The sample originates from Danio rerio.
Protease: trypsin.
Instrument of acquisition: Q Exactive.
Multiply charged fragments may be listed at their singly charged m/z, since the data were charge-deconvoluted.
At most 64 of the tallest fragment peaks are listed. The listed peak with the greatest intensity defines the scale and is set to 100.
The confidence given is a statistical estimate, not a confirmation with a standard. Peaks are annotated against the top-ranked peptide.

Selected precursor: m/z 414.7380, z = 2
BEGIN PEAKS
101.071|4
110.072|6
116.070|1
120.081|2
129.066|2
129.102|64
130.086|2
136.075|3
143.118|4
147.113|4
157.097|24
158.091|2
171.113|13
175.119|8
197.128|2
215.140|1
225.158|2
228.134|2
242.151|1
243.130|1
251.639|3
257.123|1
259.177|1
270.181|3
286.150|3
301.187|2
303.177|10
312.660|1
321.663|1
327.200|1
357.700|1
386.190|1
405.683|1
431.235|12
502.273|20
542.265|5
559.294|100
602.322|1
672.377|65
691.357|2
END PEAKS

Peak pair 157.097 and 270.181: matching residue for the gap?
gap=113.084; residue=leucine or isoleucine (L/I); residue mass=113.084

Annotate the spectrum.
[(175.119, "y1 +R"), (303.177, "y3 +GA"), (431.235, "y4 +Q"), (502.273, "y5 +A"), (251.639, "y5^2"), (559.294, "y6 +G"), (672.377, "y7 +L"), (157.097, "b2 +GV"), (270.181, "b3 +L"), (327.200, "b4 +G"), (158.091, "y1-NH3"), (286.150, "y3-NH3"), (542.265, "y6-NH3"), (129.102, "a2"), (129.066, "int. GA"), (143.118, "int. LG-CO"), (171.113, "int. LG"), (242.151, "int. LGA"), (257.123, "int. GAQ"), (101.071, "Q immonium")]

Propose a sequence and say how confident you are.
- GVLGAQGAR [0.99]

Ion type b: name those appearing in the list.
b2, b3 and b4.